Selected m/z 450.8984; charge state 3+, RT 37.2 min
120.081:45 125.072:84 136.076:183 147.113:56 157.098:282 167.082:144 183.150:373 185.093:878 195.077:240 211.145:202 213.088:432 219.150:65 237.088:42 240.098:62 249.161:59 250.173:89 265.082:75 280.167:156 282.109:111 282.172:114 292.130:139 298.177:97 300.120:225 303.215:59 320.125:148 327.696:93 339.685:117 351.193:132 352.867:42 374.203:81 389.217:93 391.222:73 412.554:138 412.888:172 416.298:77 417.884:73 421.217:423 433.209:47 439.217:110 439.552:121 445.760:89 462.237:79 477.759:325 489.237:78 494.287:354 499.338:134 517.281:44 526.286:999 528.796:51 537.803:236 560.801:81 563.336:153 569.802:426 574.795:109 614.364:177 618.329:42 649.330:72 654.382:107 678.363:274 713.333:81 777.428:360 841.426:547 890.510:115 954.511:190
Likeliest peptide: DPSPLYDM[Oxidation]LRK
Confidence: 99%
Mods: oxidation on M8
Elemental formula: C59H95N15O19S
Bond coverage: 10 of 10
Organism: Homo sapiens
Precursor neutral mass: 1349.673 Da
Labelled peaks: 147.11 -> y1; 303.22 -> y2; 416.30 -> y3; 563.34 -> y4; 282.17 -> y4(2+); 678.36 -> y5; 339.69 -> y5(2+); 841.43 -> y6; 421.22 -> y6(2+); 954.51 -> y7; 477.76 -> y7(2+); 526.29 -> y8(2+); 351.19 -> y8(3+); 569.80 -> y9(2+); 618.33 -> y10(2+); 412.55 -> y10(3+); 213.09 -> b2; 300.12 -> b3; 499.34 -> y4-CH4SO; 250.17 -> y4-CH4SO(2+); 614.36 -> y5-CH4SO; 777.43 -> y6-CH4SO; 389.22 -> y6-CH4SO(2+); 890.51 -> y7-CH4SO; 445.76 -> y7-CH4SO(2+); 494.29 -> y8-CH4SO(2+); 517.28 -> y8-H2O(2+); 537.80 -> y9-CH4SO(2+); 560.80 -> y9-H2O(2+); 195.08 -> b2-H2O; 282.11 -> b3-H2O; 185.09 -> a2; 183.15 -> int(PL-CO); 211.15 -> int(PL); 280.17 -> int(SPL-H2O); 298.18 -> int(SPL); 489.24 -> int(PLYD); 136.08 -> imm(Y); 412.89 -> y10(3+) M+1

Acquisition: Sample origin: Homo sapiens. The digestion used trypsin. Fragmented by HCD.